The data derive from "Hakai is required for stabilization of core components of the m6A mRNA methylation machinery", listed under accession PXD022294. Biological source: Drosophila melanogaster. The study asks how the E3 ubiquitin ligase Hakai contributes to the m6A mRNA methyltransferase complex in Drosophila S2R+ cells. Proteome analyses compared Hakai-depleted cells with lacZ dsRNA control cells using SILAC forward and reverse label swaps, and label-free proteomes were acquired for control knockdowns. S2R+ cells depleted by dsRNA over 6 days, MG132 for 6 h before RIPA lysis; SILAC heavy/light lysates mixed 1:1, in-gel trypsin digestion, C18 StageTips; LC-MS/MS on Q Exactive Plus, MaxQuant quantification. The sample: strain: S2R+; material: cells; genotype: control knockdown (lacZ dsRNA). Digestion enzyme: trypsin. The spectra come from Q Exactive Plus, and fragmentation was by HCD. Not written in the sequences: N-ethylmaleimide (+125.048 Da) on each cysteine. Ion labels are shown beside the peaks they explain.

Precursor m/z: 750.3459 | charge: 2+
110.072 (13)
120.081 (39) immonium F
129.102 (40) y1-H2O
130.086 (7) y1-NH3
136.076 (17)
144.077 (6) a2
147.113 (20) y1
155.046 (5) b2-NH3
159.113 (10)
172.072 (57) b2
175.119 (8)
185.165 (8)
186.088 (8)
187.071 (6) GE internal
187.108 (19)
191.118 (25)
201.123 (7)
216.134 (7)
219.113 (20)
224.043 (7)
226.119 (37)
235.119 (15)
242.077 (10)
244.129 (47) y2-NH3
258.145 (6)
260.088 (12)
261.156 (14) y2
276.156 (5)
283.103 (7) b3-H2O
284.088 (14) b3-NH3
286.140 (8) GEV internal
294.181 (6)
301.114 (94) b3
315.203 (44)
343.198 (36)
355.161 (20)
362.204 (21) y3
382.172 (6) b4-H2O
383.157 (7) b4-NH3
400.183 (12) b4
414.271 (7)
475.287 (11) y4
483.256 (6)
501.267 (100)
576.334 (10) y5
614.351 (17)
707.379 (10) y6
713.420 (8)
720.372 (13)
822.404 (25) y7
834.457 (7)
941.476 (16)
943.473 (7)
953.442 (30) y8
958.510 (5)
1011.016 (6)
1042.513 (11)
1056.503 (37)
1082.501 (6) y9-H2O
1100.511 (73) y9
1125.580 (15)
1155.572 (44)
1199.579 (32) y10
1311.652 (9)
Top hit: NGEVFMDMTLTNK, probability 99%
Elemental formula: C63H102N16O22S2
Calculated monoisotopic mass: 1498.6796 Da
Mass error: -1.6 ppm
Share of listed intensity explained: 48%
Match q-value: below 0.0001
From protein: AP complex subunit beta (AP-1-2beta, Q24253)
Location: 717-729
Taxon: Drosophila melanogaster
Probable co-eluting peptide: VSGVVDCVLPQEK, 2+, precursor 749.38. Ions: b2 (187.108) | y2 (276.156) | b4 (343.198) | y4 (501.267) | y5 (614.351) | y6 (713.420) | y7 (941.476) | y8 (1056.503) | y9 (1155.572)